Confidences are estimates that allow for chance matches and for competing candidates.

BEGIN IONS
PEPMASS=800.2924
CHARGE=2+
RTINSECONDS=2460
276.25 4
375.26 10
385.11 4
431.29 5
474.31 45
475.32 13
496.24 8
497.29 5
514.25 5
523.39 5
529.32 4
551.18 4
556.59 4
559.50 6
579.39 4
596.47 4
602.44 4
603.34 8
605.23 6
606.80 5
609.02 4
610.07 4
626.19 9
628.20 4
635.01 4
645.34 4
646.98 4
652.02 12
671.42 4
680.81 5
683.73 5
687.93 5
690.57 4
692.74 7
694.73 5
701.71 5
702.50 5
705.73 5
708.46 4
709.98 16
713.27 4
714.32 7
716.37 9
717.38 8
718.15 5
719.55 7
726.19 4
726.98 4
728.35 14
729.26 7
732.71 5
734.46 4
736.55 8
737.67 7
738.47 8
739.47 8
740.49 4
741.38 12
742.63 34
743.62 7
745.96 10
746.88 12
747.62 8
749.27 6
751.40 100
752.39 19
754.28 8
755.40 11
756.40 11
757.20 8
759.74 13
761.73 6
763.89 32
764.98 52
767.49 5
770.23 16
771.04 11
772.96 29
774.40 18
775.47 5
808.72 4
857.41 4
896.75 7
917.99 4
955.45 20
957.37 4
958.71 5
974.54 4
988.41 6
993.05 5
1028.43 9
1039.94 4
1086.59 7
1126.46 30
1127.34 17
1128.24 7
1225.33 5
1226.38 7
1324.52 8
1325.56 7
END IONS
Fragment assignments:
m/z 276.25: y2
m/z 375.26: y3
m/z 385.11: b4
m/z 474.31: y4
m/z 475.32: y4 iso1
m/z 496.24: b5-H2O
m/z 514.25: b5
m/z 628.20: b6-NH3
m/z 645.34: b6
m/z 652.02: y10^2
m/z 717.38: y5
m/z 728.35: b7-H3PO4
m/z 729.26: b7-H3PO4 iso1
m/z 751.40: precursor-H3PO4^2
m/z 774.40: y6
m/z 775.47: y6 iso1
m/z 857.41: y7-H3PO4
m/z 955.45: y7
m/z 988.41: y8-H3PO4
m/z 1028.43: b9-H3PO4
m/z 1126.46: b9
m/z 1225.33: b10
m/z 1226.38: b11-H3PO4
m/z 1324.52: b11
m/z 1325.56: b11 iso1
Call: [Gln->pyro-Glu]-QADSEMT[Phospho]GY[Phospho]VVTR
Reliability: 99%
Error: -1.4 ppm; Intensity explained: 37%; Bonds covered: 9 of 12; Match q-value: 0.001; Protein's organism: Homo sapiens; Measured neutral mass: 1598.570 Da; Stretches of unproven order: Q1-D3, T12-R13

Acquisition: The sample analysed here came from Homo sapiens. EGF-stimulated HEK293 cells; tryptic digestion; phosphopeptides enriched by PolyMAC after immunoprecipitation, or by PT66 pY antibody plus PolyMAC for global analysis; LC-MS/MS on LTQ Orbitrap Velos; Proteome Discoverer 2.2. Sample details: strain: HEK293 SHP2 knockout; material: cells; genotype: wild-type SHP2; treatment: EGF; extract: global, PT66 phosphotyrosine antibody and PolyMAC enrichment. Protease: trypsin. The peptide ions were fragmented by CID; the mass spectrometer was LTQ Orbitrap Velos. Fragments were measured at unit resolution, so match them within 0.5 m/z.